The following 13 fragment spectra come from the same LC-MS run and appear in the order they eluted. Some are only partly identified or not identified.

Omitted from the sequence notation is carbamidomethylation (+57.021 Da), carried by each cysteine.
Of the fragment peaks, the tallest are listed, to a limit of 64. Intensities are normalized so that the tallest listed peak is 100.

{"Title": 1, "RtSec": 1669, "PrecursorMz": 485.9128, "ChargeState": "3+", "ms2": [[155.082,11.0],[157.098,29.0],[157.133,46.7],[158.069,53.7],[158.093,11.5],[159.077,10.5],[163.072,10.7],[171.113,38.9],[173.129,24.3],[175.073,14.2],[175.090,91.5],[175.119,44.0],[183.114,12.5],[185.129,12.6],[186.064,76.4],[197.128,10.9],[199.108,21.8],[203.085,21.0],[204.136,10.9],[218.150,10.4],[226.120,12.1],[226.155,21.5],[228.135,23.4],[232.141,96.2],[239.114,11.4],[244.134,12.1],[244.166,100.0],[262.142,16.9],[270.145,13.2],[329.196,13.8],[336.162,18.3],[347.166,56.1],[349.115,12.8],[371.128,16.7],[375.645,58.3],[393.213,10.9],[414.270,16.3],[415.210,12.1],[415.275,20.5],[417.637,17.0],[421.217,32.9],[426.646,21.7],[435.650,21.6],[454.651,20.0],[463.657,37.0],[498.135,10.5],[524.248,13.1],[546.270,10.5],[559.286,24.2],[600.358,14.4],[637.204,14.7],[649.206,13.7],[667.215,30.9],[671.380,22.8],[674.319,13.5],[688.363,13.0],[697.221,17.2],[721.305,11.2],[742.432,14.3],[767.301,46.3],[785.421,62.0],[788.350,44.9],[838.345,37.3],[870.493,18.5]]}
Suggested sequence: PTAYTHPANSATPK
Estimated probability: 60%
Competing matches: other (confidence 40%)
Assignments: [(244.166, "y2"), (688.363, "y7"), (785.421, "y8"), (393.213, "y8²⁺"), (199.108, "b2"), (270.145, "b3"), (336.162, "b6²⁺"), (226.155, "y2-H2O"), (171.113, "a2")]

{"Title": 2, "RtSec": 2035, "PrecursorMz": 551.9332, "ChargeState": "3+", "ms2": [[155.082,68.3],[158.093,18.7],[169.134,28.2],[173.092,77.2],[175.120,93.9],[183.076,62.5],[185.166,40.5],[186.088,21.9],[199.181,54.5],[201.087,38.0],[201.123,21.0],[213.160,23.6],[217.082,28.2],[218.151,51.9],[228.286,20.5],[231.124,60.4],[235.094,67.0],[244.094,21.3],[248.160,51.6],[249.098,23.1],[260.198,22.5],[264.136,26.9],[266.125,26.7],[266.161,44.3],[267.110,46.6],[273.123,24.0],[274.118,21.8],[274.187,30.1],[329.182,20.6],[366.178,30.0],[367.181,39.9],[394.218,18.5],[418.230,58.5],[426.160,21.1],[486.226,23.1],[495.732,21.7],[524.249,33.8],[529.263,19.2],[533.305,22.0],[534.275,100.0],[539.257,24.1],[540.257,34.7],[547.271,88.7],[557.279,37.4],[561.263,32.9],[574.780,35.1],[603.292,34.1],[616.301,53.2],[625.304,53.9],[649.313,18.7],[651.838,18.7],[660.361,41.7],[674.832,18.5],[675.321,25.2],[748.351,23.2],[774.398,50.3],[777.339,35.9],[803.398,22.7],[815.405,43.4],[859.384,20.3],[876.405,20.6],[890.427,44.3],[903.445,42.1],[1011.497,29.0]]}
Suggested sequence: KHQYPVEEHTVATD
Estimated probability: 99%
Competing matches: none
Assignments: [(235.094, "y2"), (266.161, "b2"), (394.218, "b3"), (557.279, "b4"), (1011.497, "b8"), (574.780, "b9²⁺"), (625.304, "b10²⁺"), (674.832, "b11²⁺"), (217.082, "y2-H2O"), (540.257, "b4-NH3"), (616.301, "b10-H2O²⁺")]

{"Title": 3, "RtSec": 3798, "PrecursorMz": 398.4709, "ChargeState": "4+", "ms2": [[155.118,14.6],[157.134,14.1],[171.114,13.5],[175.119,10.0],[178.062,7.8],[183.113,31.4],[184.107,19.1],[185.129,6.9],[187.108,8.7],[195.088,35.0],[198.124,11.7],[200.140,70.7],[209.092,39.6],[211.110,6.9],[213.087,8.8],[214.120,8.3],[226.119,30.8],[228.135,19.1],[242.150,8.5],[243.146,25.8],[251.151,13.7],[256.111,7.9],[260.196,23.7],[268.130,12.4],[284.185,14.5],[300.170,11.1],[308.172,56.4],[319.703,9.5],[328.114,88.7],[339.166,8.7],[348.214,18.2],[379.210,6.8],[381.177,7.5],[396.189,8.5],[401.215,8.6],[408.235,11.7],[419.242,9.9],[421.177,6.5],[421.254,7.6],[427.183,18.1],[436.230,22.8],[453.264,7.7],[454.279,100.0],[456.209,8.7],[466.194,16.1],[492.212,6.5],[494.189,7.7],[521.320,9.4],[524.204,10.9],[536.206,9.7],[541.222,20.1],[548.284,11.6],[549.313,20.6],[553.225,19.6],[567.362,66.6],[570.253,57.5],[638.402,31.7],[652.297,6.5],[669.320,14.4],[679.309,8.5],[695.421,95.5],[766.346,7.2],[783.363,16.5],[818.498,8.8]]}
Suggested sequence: NKPN[+0.9840]DVNLGAIGHLK
Estimated probability: 90%
Competing matches: none
Assignments: [(260.196, "y2"), (454.279, "y4"), (567.362, "y5"), (284.185, "y5²⁺"), (638.402, "y6"), (319.703, "y6²⁺"), (695.421, "y7"), (348.214, "y7²⁺"), (243.146, "b2"), (570.253, "b5"), (669.320, "b6"), (783.363, "b7"), (453.264, "y9-NH3²⁺"), (226.119, "b2-NH3"), (553.225, "b5-NH3"), (652.297, "b6-NH3"), (157.134, "internal-AI-CO"), (171.114, "internal-LG"), (185.129, "internal-AI"), (195.088, "internal-GH"), (200.140, "internal-NL-CO"), (213.087, "internal-PN[+0.9840]"), (214.120, "internal-VN"), (228.135, "internal-NL"), (242.150, "internal-LGA"), (251.151, "internal-HL"), (308.172, "internal-IGH"), (328.114, "internal-PN[+0.9840]D"), (379.210, "internal-AIGH"), (421.254, "internal-IGHL"), (427.183, "internal-PN[+0.9840]DV"), (456.209, "internal-KPN[+0.9840]D"), (541.222, "internal-PN[+0.9840]DVN")]

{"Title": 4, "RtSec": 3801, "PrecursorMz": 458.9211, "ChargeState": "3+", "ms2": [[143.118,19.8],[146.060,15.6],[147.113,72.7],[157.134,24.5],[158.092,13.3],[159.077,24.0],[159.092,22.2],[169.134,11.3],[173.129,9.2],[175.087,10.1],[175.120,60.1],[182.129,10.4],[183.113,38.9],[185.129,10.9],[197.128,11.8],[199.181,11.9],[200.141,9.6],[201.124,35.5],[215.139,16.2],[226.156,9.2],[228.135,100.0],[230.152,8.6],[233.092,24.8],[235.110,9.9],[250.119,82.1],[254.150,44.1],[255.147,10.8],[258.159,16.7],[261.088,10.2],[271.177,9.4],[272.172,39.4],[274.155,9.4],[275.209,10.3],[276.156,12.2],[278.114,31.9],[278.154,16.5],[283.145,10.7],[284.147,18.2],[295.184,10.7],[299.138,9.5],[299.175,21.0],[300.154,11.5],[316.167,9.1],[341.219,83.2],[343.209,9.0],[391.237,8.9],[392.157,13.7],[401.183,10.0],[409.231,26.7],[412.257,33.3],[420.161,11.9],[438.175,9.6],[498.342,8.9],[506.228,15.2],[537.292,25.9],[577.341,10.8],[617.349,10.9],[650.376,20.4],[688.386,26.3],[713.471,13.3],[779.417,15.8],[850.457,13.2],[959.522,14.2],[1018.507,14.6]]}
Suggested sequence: S[-18.0106]AILSAAELQHPR
Estimated probability: 45%
Competing matches: SAILS[-18.0106]AAELQHPR (confidence 35%); other (confidence 20%)
Assignments for the first candidate: [(175.120, "y1"), (272.172, "y2"), (409.231, "y3"), (537.292, "y4"), (650.376, "y5"), (779.417, "y6"), (850.457, "y7"), (254.150, "b3"), (158.092, "y1-NH3"), (255.147, "y2-NH3"), (226.156, "a3")]

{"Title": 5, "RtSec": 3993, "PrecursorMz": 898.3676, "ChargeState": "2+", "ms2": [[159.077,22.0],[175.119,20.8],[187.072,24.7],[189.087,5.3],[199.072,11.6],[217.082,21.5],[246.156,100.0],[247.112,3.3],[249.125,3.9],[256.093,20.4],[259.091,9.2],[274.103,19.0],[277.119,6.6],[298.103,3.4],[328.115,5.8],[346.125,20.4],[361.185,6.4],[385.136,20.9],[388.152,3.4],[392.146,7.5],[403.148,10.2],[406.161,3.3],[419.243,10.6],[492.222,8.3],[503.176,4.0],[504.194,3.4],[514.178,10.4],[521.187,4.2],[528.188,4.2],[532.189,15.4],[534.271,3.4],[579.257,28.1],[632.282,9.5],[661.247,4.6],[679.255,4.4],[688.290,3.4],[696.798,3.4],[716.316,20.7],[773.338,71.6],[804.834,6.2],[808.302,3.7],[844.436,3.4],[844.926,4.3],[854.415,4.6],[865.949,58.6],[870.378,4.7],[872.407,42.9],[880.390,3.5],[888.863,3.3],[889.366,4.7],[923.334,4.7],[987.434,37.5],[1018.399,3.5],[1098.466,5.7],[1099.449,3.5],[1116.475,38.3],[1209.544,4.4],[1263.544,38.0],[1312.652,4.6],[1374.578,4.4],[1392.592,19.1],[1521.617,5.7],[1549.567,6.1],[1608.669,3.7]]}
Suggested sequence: DASEEFEDVGHSMDAR selected as M+1
Estimated probability: 99%
Competing matches: none
Assignments: [(175.119, "y1"), (246.156, "y2"), (361.185, "y3"), (492.222, "y4"), (579.257, "y5"), (716.316, "y6"), (773.338, "y7"), (872.407, "y8"), (987.434, "y9"), (1116.475, "y10"), (1263.544, "y11"), (632.282, "y11²⁺"), (1392.592, "y12"), (696.798, "y12²⁺"), (1521.617, "y13"), (1608.669, "y14"), (804.834, "y14²⁺"), (187.072, "b2"), (274.103, "b3"), (403.148, "b4"), (532.189, "b5"), (679.255, "b6"), (808.302, "b7"), (923.334, "b8"), (1549.567, "b14"), (1098.466, "y10-H2O"), (1099.449, "y10-NH3"), (1374.578, "y12-H2O"), (688.290, "y12-NH3²⁺"), (256.093, "b3-H2O"), (385.136, "b4-H2O"), (514.178, "b5-H2O"), (661.247, "b6-H2O"), (159.077, "a2"), (504.194, "a5"), (888.863, "precursor-H2O²⁺"), (189.087, "internal-SE-CO"), (199.072, "internal-SE-H2O"), (217.082, "internal-SE"), (249.125, "internal-EF-CO"), (259.091, "internal-EE"), (277.119, "internal-EF"), (328.115, "internal-SEE-H2O"), (346.125, "internal-SEE"), (388.152, "internal-EEF-H2O"), (392.146, "internal-FED"), (406.161, "internal-EEF"), (521.187, "internal-EFED"), (889.366, "precursor-H2O²⁺ M+1")]

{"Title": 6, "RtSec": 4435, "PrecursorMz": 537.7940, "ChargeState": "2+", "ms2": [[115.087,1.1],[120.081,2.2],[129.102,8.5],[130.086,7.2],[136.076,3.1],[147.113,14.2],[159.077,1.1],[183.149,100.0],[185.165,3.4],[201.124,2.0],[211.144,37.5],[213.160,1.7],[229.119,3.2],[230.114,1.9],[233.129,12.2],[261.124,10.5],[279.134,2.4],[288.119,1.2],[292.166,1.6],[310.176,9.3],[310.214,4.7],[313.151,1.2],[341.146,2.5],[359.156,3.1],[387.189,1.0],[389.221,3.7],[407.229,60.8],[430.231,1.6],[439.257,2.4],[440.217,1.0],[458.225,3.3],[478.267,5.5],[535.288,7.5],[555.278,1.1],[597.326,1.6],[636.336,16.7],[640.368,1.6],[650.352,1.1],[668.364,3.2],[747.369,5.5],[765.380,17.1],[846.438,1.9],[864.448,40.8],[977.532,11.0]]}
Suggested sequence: PIVETGAPYK
Estimated probability: 99%
Competing matches: none
Assignments: [(147.113, "y1"), (310.176, "y2"), (407.229, "y3"), (478.267, "y4"), (535.288, "y5"), (636.336, "y6"), (765.380, "y7"), (864.448, "y8"), (977.532, "y9"), (211.144, "b2"), (310.214, "b3"), (439.257, "b4"), (597.326, "b6"), (668.364, "b7"), (129.102, "y1-H2O"), (130.086, "y1-NH3"), (292.166, "y2-H2O"), (389.221, "y3-H2O"), (747.369, "y7-H2O"), (846.438, "y8-H2O"), (650.352, "b7-H2O"), (183.149, "a2"), (640.368, "a7"), (159.077, "internal-TG"), (185.165, "internal-IV-CO"), (201.124, "internal-VE-CO"), (213.160, "internal-IV"), (229.119, "internal-VE"), (230.114, "internal-TGA"), (233.129, "internal-PY-CO"), (261.124, "internal-PY"), (288.119, "internal-ETG"), (359.156, "internal-ETGA"), (387.189, "internal-VETG"), (136.076, "imm(Y)")]

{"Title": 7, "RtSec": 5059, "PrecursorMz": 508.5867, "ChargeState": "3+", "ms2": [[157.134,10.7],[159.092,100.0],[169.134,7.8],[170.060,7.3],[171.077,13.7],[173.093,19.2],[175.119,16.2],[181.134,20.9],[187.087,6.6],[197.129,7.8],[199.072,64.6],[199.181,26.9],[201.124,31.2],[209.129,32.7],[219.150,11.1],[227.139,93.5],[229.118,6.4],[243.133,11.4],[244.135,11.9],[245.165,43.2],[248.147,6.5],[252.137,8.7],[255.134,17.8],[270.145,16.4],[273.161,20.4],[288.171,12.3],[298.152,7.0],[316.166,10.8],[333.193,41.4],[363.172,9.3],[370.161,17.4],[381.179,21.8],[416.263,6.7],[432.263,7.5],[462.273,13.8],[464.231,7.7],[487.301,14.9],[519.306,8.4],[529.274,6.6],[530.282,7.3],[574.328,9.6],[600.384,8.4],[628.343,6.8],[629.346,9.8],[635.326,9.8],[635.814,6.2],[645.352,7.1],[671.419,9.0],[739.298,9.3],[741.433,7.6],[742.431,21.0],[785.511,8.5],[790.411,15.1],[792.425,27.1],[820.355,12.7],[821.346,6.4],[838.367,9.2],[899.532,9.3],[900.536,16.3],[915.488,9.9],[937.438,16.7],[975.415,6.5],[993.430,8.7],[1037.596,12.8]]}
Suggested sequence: [+26.0157]-EVDINHGDSVVWK
Estimated probability: 85%
Competing matches: other (confidence 15%)
Assignments: [(333.193, "y2"), (432.263, "y3"), (790.411, "y7"), (464.231, "y8²⁺"), (635.326, "y11²⁺"), (255.134, "b2"), (370.161, "b3"), (993.430, "b9"), (316.166, "y2-NH3"), (975.415, "b9-H2O"), (227.139, "a2"), (159.092, "imm(W)")]

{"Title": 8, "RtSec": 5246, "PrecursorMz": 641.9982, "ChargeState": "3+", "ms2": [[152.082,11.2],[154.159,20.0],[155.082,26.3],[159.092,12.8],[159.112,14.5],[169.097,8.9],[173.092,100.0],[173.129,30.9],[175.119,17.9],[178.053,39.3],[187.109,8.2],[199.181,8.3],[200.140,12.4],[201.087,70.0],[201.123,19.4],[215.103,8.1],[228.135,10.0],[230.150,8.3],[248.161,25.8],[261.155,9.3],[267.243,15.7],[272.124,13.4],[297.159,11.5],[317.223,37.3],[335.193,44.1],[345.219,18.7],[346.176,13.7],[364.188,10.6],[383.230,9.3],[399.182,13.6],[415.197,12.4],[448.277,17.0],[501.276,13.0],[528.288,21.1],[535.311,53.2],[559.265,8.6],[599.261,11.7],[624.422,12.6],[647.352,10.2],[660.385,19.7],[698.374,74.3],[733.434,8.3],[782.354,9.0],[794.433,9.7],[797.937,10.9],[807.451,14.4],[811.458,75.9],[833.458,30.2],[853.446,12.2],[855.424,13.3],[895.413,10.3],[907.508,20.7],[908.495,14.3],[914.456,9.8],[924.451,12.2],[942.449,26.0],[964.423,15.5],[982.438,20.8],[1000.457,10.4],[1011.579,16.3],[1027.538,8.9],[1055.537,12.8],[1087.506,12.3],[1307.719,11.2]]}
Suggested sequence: unidentified

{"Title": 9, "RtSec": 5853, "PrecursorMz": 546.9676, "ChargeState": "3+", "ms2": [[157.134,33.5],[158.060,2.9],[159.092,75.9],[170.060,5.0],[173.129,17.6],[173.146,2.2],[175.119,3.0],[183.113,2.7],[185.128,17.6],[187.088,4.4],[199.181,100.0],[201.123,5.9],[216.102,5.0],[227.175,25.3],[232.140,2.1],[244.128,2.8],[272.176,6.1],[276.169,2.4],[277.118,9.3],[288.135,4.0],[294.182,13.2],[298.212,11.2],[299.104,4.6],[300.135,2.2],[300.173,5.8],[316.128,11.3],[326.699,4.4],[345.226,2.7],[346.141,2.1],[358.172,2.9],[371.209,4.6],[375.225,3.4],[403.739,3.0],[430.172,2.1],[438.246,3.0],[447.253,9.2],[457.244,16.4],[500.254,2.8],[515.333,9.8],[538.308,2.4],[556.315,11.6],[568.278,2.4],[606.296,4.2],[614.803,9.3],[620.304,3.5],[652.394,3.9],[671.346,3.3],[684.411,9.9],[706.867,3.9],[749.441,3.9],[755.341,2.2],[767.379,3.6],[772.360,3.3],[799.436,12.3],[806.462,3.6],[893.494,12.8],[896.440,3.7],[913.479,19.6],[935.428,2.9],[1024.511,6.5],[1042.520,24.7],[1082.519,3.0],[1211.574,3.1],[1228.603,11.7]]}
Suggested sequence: LIALWENN[+0.9840]KVYFK
Estimated probability: 95%
Competing matches: none
Assignments: [(294.182, "y2"), (457.244, "y3"), (556.315, "y4"), (684.411, "y5"), (799.436, "y6"), (913.479, "y7"), (1042.520, "y8"), (1228.603, "y9"), (614.803, "y9²⁺"), (671.346, "y10²⁺"), (706.867, "y11²⁺"), (227.175, "b2"), (298.212, "b3"), (276.169, "y2-H2O"), (1024.511, "y8-H2O"), (1211.574, "y9-NH3"), (606.296, "y9-NH3²⁺"), (199.181, "a2"), (157.134, "internal-IA-CO"), (185.128, "internal-IA"), (244.128, "internal-N[+0.9840]K"), (272.176, "internal-LW-CO"), (288.135, "internal-WE-CO"), (300.173, "internal-LW"), (316.128, "internal-WE"), (358.172, "internal-NN[+0.9840]K"), (371.209, "internal-ALW"), (430.172, "internal-WEN"), (500.254, "internal-ALWE"), (159.092, "imm(W)")]

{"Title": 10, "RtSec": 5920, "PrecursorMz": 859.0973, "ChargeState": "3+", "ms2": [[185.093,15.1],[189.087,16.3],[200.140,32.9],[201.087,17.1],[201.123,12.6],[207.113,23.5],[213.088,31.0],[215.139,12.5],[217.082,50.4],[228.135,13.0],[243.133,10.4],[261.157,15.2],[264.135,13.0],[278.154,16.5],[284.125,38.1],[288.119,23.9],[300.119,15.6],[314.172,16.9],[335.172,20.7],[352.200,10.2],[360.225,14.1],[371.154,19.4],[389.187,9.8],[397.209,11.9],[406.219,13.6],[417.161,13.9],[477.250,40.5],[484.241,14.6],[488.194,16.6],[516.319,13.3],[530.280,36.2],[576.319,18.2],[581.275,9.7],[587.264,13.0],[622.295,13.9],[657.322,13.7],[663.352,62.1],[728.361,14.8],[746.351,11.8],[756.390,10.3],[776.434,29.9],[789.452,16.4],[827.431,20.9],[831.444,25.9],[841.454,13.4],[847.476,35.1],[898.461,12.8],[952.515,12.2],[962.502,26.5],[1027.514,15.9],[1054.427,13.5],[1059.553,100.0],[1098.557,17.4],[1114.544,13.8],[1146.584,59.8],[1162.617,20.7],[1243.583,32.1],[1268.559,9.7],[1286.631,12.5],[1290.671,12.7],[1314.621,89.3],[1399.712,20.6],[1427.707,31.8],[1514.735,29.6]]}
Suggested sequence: TDAEAVLREEEAISPDALSVAQMK selected as M+2
Estimated probability: 99%
Competing matches: none
Assignments: [(278.154, "y2"), (477.250, "y4"), (576.319, "y5"), (663.352, "y6"), (776.434, "y7"), (847.476, "y8"), (962.502, "y9"), (1059.553, "y10"), (530.280, "y10²⁺"), (1146.584, "y11"), (217.082, "b2"), (288.119, "b3"), (417.161, "b4"), (587.264, "b6"), (1114.544, "b10"), (1243.583, "b11"), (622.295, "b11²⁺"), (1314.621, "b12"), (1427.707, "b13"), (1514.735, "b14"), (389.187, "y3-NH3"), (189.087, "a2"), (1286.631, "a12"), (1399.712, "a13"), (185.093, "internal-SP"), (201.087, "internal-AE"), (201.123, "internal-IS"), (213.088, "internal-PD"), (284.125, "internal-PDA"), (300.119, "internal-SPD"), (314.172, "internal-EAI"), (371.154, "internal-SPDA"), (397.209, "internal-PDAL"), (484.241, "internal-PDALS")]

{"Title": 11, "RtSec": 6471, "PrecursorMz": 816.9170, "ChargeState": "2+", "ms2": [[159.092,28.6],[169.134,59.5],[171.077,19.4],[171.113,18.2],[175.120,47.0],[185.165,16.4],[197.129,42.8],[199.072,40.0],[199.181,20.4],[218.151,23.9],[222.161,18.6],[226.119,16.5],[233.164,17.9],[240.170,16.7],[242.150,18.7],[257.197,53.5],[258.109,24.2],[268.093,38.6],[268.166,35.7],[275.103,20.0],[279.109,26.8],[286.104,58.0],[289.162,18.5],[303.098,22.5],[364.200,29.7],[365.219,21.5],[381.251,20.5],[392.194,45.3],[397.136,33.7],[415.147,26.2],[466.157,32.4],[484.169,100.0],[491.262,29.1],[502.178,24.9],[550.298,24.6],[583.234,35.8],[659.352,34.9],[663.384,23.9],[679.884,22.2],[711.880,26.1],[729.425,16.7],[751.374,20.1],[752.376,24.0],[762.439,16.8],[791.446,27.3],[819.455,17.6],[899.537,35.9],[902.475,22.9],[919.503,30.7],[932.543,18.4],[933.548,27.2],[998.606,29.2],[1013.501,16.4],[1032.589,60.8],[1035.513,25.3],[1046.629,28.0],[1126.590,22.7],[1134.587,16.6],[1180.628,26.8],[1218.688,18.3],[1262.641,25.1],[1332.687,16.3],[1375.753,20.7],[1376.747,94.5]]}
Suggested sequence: [+26.0157]-DGSESVLQQLNAFAK
Estimated probability: 90%
Competing matches: none
Assignments: [(218.151, "y2"), (365.219, "y3"), (550.298, "y5"), (663.384, "y6"), (791.446, "y7"), (919.503, "y8"), (1032.589, "y9"), (1218.688, "y11"), (199.072, "b2"), (286.104, "b3"), (415.147, "b4"), (502.178, "b5"), (902.475, "y8-NH3"), (268.093, "b3-H2O"), (397.136, "b4-H2O"), (484.169, "b5-H2O"), (583.234, "b6-H2O"), (171.077, "a2"), (258.109, "a3")]

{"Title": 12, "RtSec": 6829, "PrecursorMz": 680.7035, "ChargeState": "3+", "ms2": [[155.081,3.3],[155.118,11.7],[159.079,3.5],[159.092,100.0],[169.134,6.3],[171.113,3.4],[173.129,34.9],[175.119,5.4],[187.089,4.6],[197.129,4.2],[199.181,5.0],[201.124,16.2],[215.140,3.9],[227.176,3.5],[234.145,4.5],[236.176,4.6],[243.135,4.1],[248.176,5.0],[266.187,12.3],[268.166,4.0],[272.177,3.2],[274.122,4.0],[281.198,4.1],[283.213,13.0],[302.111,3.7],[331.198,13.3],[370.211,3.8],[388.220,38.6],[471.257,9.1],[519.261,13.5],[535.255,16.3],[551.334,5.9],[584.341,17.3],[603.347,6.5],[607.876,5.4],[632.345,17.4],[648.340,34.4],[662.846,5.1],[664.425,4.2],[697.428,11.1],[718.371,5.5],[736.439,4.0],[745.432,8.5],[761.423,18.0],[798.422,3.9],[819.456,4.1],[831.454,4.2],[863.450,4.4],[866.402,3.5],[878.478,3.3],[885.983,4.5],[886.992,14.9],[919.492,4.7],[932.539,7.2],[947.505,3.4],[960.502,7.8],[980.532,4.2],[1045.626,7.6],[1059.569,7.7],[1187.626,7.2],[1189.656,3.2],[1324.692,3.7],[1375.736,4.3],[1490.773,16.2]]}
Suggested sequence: SLLEASLHQVEIDLESVR selected as M+2
Estimated probability: 99%
Competing matches: none
Assignments: [(175.119, "y1"), (603.347, "y5"), (718.371, "y6"), (831.454, "y7"), (960.502, "y8"), (1059.569, "y9"), (1187.626, "y10"), (1324.692, "y11"), (662.846, "y11²⁺"), (798.422, "y14²⁺"), (919.492, "y16²⁺"), (201.124, "b2"), (173.129, "a2")]

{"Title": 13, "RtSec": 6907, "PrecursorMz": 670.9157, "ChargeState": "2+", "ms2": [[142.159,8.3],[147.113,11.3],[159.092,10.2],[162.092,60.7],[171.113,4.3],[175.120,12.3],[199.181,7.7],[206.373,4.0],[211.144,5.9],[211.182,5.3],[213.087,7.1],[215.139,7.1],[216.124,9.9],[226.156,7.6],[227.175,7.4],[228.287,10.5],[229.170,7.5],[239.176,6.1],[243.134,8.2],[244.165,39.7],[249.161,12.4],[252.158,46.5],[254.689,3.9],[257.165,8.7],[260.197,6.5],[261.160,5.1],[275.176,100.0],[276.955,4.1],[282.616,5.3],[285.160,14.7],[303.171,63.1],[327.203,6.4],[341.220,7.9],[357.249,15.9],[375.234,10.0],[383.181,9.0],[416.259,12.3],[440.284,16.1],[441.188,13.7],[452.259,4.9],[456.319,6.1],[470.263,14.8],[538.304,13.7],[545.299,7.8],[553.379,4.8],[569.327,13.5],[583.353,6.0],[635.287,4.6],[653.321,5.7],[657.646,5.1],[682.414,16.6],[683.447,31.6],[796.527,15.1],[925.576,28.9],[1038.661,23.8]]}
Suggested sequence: [+42.0106]-FLIELGAVVLPK
Estimated probability: 85%
Competing matches: other (confidence 15%)
Assignments: [(147.113, "y1"), (244.165, "y2"), (357.249, "y3"), (456.319, "y4"), (683.447, "y7"), (796.527, "y8"), (925.576, "y9"), (1038.661, "y10"), (303.171, "b2"), (416.259, "b3"), (545.299, "b4"), (226.156, "y2-H2O"), (285.160, "b2-H2O"), (162.092, "a1"), (275.176, "a2"), (171.113, "internal-LG"), (199.181, "internal-LI-CO"), (211.144, "internal-LP"), (215.139, "internal-IE-CO"), (227.175, "internal-LI"), (243.134, "internal-IE"), (327.203, "internal-GAVV"), (341.220, "internal-LGAV")]

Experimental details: Taxon: Bombyx mori. Sample conditions: material: whole animal; time: egg, freshly laid (white); stage: egg. The digest was prepared with trypsin. Fragmentation: HCD; instrument: Orbitrap Exploris 480.